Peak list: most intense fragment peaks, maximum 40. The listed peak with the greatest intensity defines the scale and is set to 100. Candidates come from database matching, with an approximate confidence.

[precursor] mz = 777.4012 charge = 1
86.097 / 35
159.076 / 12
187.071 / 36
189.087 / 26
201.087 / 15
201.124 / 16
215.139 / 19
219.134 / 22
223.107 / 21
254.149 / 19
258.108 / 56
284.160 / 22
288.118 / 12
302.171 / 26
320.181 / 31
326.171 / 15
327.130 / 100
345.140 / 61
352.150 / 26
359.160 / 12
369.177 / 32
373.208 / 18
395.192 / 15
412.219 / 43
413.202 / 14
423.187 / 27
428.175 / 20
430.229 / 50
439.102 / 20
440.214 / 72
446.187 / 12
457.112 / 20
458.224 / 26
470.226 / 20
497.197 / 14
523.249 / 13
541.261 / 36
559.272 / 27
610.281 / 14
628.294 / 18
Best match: GEASITSL (almost certain, 99%)
PTMs: none
Formula: C32H56N8O14
Mass error: +3.0 ppm
Explained intensity: 65%
Backbone bonds with an ion: 5 of 7
Species: Homo sapiens
Measured neutral mass: 776.394 Da
Ions assigned: 219.13 y2 | 320.18 y3 | 187.07 b2 | 258.11 b3 | 345.14 b4 | 458.22 b5 | 559.27 b6 | 201.12 y2-H2O | 302.17 y3-H2O | 327.13 b4-H2O | 440.21 b5-H2O | 541.26 b6-H2O | 628.29 b7-H2O | 159.08 a2 | 430.23 a5 | 189.09 int(TS) | 201.09 int(EA) | 215.14 int(IT) | 288.12 int(EAS) | 373.21 int(ASIT) | 86.10 L/I immonium

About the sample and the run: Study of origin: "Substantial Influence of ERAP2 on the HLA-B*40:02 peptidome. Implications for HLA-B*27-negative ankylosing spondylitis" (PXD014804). The sample material stems from Homo sapiens. Sample conditions: strain: HMy2.C1R transfected with HLA-B*40:02; material: B lymphoblastoid cells; extract: HLA class I-bound peptides (W6/32 immunoaffinity, acid elution). The workflow contained no protease digestion step. Which instrument and fragmentation? Q Exactive and HCD.